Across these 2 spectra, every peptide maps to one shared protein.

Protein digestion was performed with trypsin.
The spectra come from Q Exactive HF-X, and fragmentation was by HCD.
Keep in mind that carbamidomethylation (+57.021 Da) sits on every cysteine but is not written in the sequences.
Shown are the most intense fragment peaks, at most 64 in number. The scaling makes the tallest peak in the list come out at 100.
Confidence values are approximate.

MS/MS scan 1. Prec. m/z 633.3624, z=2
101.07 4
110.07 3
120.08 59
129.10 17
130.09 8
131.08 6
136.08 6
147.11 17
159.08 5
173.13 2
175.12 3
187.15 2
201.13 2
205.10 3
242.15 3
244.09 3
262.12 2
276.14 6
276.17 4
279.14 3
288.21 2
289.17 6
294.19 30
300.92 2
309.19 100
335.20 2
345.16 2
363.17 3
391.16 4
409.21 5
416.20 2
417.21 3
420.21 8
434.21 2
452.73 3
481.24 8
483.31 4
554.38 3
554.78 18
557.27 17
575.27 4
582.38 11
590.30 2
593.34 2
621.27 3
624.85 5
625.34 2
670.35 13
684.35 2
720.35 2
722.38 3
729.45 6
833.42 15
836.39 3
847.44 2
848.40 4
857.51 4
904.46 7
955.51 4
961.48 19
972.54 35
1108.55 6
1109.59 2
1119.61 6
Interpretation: RGIGVVFQDFK 0.99
Fragment assignments: 101.07 is imm(Q), 120.08 is imm(F), 129.10 is y1-H2O+, 130.09 is y1-NH3+, 147.11 is y1+, 276.17 is y2-H2O+, 294.19 is y2+, 409.21 is y3+, 483.31 is b5+, 554.38 is a6+, 582.38 is b6+, 624.85 is p-NH3++, 684.35 is y5+, 729.45 is b7+, 857.51 is b8+, 955.51 is b9-NH3+, 972.54 is b9+, 1119.61 is b10+

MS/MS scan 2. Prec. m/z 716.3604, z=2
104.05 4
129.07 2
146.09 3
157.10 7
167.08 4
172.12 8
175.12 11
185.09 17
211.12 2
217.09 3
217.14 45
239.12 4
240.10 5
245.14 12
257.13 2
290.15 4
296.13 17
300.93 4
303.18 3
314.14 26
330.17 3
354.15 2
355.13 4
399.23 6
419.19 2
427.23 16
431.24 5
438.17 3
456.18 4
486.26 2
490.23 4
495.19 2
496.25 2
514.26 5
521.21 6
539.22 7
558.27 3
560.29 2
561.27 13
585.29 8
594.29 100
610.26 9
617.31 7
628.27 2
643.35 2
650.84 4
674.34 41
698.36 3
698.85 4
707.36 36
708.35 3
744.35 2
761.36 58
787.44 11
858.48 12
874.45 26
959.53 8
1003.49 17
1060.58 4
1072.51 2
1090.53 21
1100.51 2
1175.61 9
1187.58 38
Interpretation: MLPSELSGGEQQR 0.99
Fragment assignments: 104.05 is imm(M), 157.10 is int(PS-CO), 167.08 is int(PS-H2O), 175.12 is y1+, 185.09 is int(PS), 217.14 is a2+, 245.14 is b2+, 296.13 is int(PSE-H2O), 303.18 is y2+, 314.14 is int(PSE), 330.17 is int(SEL), 427.23 is int(LPSE), 431.24 is y3+, 514.26 is int(PSELS), 558.27 is b5+, 560.29 is y4+, 585.29 is y11-H2O++, 594.29 is y11++, 617.31 is y5+, 650.84 is y12++, 761.36 is y7+, 874.45 is y8+, 1003.49 is y9+, 1072.51 is y10-H2O+, 1090.53 is y10+, 1187.58 is y11+
Probably co-isolated: QQDTTAIIAAEDR (2+), giving 257.13 is b2+, 290.15 is y2+, 419.19 is y3+, 490.23 is y4+, 561.27 is y5+, 787.44 is y7+, 858.48 is y8+, 959.53 is y9+, 1060.58 is y10+, 1175.61 is y11+

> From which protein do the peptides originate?
Cell division ATP-binding protein FtsE (ftsE, A0A1D2LB10, Brochothrix thermosphacta).

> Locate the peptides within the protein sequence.
RGIGVVFQDFK (79-89), MLPSELSGGEQQR (133-145).

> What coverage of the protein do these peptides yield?
11% coverage, from 24 of 228 residues.